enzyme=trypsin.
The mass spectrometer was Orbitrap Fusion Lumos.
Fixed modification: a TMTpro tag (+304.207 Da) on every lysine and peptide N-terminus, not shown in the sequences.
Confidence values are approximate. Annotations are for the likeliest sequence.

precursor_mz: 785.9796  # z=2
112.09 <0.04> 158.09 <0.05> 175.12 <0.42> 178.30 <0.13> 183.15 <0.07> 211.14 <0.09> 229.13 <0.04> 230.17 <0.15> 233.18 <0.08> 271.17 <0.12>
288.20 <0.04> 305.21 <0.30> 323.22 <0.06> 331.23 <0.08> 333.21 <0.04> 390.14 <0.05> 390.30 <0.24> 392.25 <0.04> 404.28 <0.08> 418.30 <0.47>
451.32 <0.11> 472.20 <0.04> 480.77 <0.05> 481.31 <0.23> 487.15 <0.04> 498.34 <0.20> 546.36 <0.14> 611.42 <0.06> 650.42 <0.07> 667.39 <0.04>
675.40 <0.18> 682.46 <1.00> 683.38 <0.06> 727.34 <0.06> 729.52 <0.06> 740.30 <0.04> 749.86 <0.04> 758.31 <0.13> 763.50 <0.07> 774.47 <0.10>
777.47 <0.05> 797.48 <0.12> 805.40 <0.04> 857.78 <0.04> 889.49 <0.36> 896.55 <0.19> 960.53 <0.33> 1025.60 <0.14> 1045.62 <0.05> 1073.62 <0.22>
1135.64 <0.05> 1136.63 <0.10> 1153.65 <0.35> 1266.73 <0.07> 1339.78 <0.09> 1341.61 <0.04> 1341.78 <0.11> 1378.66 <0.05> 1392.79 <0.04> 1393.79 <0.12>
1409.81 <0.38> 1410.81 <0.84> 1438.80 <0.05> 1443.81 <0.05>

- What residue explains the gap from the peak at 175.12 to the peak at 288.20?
  The match is leucine or isoleucine (L/I): gap 113.08, residue mass 113.08.

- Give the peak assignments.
  175.12 y1 +R | 288.20 y2 +L | 498.34 y4 +PI | 611.42 y5 +L | 682.46 y6 +A | 797.48 y7 +D | 896.55 y8 +V | 1025.60 y9 +E | 1153.65 y10 +Q | 418.30 b1 +I | 546.36 b2 +Q | 675.40 b3 +E | 774.47 b4 +V | 889.49 b5 +D | 960.53 b6 +A | 1073.62 b7 +L | 158.09 y1-17 | 271.17 y2-17 | 481.31 y4-17 | 1135.64 y10-18 | 1136.63 y10-17 | 1266.73 b9-17 | 390.30 a1 | 1045.62 a7 | 777.47 precursor-17^2+ | 183.15 LP-28 internal | 211.14 LP internal | 472.20 QEVD internal | 112.09 imm R-17 | 305.21 cleaved tag

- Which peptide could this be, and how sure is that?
  IQEVDALPILR
Conf.: 99%
Lower-ranked matches: none found

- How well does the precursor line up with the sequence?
  The theoretical m/z is 785.9780, which gives an error of +2.0 ppm.

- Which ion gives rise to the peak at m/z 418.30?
  m/z 418.30 is labelled b1, which refers to the first residue (I), charge 1+.

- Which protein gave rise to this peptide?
  Amino acid permease/ SLC12A domain-containing protein (Q8C6Y2), residues 52 to 62.

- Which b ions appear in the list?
  b1, b2, b3, b4, b5, b6 and b7.